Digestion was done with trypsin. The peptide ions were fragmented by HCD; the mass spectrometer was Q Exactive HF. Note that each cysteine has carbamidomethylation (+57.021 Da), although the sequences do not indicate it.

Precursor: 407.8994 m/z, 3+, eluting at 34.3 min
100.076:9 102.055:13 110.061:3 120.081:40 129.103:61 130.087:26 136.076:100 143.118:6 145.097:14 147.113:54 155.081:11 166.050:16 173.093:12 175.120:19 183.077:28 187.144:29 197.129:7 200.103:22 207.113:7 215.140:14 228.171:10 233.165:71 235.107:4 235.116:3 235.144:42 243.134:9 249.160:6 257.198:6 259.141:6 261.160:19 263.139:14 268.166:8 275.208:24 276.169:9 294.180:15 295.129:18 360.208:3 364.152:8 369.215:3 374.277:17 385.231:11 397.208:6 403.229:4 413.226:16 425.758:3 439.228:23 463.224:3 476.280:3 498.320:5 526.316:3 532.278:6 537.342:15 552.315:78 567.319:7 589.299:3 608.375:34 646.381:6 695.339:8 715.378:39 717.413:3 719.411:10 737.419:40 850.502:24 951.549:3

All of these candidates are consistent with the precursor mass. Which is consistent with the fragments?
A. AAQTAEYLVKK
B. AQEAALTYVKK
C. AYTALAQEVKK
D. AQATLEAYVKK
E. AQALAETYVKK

Answer: D
b and y ion matches: 7 for A, 5 for B, 4 for C, 12 for D and 7 for E.

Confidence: 99%
Fragment ions:
ion	m/z
y1	147.11
y2	275.21
y3	374.28
y4	537.34
y5	608.38
y6	737.42
y6++	369.22
y7	850.50
y7++	425.76
y8	951.55
y8++	476.28
b2	200.10
y1-H2O	129.10
y1-NH3	130.09
y2-H2O	257.20
y6-H2O	719.41
y6-H2O++	360.21
y10-NH3++	567.32
b2-NH3	183.08
internal-EAY	364.15
imm. E	102.06
imm. Y	136.08